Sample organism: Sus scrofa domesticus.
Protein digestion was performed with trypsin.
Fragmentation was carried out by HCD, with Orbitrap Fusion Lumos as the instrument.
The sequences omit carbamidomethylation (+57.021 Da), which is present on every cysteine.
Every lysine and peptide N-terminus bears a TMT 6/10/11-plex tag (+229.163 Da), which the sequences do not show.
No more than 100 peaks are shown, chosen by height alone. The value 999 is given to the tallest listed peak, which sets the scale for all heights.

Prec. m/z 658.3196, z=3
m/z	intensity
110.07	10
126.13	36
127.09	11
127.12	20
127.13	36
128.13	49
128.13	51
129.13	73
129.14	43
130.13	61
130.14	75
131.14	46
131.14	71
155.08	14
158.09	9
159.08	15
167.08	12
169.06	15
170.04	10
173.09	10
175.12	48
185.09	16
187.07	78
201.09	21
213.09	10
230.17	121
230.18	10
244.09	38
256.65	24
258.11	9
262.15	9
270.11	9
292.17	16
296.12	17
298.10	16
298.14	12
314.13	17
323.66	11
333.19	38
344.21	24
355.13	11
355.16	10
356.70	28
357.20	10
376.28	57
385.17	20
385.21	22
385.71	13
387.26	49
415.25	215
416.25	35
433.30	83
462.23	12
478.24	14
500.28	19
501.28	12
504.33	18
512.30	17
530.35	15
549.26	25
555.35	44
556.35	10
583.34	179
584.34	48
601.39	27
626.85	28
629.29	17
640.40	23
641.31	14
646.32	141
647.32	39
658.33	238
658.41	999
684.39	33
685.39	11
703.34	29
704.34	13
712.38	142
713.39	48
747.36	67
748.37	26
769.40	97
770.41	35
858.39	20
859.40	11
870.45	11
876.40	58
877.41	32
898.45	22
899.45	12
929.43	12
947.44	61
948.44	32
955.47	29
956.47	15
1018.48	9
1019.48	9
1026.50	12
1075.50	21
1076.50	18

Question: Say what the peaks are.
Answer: 175.12 y1 +R; 262.15 y2 +S; 333.19 y3 +A; 462.23 y4 +E; 549.26 y5 +S; 646.32 y6 +P; 323.66 y6^2+; 747.36 y7 +T; 876.40 y8 +E; 947.44 y9 +A; 1018.48 y10 +A; 1075.50 y11 +G; 344.21 b2 +GG; 415.25 b3 +A; 512.30 b4 +P; 583.34 b5 +A; 712.38 b6 +E; 769.40 b7 +G; 898.45 b8 +E; 955.47 b9 +G; 1026.50 b10 +A; 158.09 y1-NH3; 629.29 y6-NH3; 858.39 y8-H2O; 929.43 y9-H2O; 387.26 a3; 555.35 a5; 684.39 a6; 870.45 a8; 159.08 internal AS; 167.08 internal PS-H2O; 169.06 internal EG-H2O; 173.09 internal AE-CO; 185.09 internal PS; 187.07 internal EG; 201.09 internal AE; 244.09 internal GEG; 258.11 internal AEG; 296.12 internal PSE-H2O; 298.14 internal PAE; 314.13 internal PSE; 355.16 internal PAEG; 385.17 internal PSEA; 230.17 whole tag; 126.13 tag reporter; 127.12 tag reporter; 127.13 tag reporter; 128.13 tag reporter; 128.13 tag reporter; 129.13 tag reporter; 129.14 tag reporter; 130.13 tag reporter; 130.14 tag reporter; 131.14 tag reporter; 131.14 tag reporter; 416.25 b3 isotope; 556.35 a5 isotope; 584.34 b5 isotope; 647.32 y6 isotope; 685.39 a6 isotope; 713.39 b6 isotope; 748.37 y7 isotope; 770.41 b7 isotope; 859.40 y8-H2O isotope; 877.41 y8 isotope; 899.45 b8 isotope; 948.44 y9 isotope; 956.47 b9 isotope; 1019.48 y10 isotope; 1076.50 y11 isotope

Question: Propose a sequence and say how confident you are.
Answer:
1. GGAPAEGEGAAETPSEASR	0.99

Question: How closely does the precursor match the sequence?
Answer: Since the calculated m/z is 658.3185, the error works out to +1.7 ppm.

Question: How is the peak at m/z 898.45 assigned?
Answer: The peak at m/z 898.45 is b8: the first 8 residues (GGAPAEGE), charge 1+.